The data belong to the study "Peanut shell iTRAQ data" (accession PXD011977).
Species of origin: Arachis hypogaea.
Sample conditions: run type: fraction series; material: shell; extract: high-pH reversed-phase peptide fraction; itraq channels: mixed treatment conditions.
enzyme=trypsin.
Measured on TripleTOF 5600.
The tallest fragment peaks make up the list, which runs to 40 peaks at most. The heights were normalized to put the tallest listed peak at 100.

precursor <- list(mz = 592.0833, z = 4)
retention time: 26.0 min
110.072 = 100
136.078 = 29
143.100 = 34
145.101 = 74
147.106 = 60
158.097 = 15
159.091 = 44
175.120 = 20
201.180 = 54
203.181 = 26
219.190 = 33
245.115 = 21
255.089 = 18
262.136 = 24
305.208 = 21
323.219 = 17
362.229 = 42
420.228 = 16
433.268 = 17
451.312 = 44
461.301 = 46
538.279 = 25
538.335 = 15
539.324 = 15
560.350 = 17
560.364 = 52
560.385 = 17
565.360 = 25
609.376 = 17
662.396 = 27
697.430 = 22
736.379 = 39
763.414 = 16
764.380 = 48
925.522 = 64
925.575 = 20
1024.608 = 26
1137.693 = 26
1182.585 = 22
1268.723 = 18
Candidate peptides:
  (itraq8)-GVVHIDVIMLAHNPGGK(itraq8), near certain
Calculated mass: 2364.3561 Da; Backbone bonds with an ion: 11 of 16; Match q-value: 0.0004; Residues whose order the peaks leave open: I5-D6, L10-N13
Peaks accounted for: 110.072 [Imm-H], 305.208 [cleaved tag], 362.229 [b1], 451.312 [y1], 461.301 [b2], 560.350 [b8-18(2+)], 560.364 [b3], 565.360 [y3], 662.396 [y4], 697.430 [b4], 925.522 [b6], 1024.608 [b7], 1137.693 [b8], 1268.723 [b9]